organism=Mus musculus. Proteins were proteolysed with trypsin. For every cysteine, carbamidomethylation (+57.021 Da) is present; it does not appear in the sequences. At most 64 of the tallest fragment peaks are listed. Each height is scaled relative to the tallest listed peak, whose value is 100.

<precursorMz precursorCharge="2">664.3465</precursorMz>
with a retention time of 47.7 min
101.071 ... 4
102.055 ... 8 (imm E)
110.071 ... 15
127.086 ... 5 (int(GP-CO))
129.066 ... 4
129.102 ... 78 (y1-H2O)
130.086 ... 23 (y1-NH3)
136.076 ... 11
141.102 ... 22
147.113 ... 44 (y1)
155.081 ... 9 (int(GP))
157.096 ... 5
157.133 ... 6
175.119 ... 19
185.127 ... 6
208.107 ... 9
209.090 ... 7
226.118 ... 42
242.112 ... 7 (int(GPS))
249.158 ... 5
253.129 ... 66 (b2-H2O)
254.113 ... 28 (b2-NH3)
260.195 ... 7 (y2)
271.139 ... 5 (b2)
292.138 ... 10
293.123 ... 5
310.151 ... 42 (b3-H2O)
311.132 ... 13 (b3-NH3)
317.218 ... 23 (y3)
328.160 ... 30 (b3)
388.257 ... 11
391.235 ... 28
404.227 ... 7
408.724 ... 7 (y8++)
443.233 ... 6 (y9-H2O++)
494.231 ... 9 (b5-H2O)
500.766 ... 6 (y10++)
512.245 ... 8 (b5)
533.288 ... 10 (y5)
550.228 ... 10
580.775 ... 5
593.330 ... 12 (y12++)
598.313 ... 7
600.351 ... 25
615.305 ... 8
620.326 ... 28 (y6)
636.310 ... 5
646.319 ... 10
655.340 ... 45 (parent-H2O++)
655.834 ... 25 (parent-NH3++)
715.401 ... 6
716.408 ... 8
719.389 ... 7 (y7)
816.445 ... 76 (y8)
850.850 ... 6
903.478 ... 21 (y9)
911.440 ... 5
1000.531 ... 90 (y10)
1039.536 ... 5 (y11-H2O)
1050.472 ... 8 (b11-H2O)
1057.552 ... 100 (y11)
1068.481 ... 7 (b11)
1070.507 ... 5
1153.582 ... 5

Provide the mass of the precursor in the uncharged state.
1326.678 Da [(m/z − 1.00728) × 2].

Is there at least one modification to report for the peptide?
Reportable modification: yes; formylation on the N-terminus.

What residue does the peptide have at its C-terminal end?
Lysine, written K.

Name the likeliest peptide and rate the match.
(fo)-NKGPSPVSSEGIK, probability 0.90

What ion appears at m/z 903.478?
Identity of m/z 903.478: y9 - the last 9 residues (SPVSSEGIK), charge 1+.

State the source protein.
Solute carrier family 12 member 5 (Slc12a5, Q91V14), residues 1040 to 1052.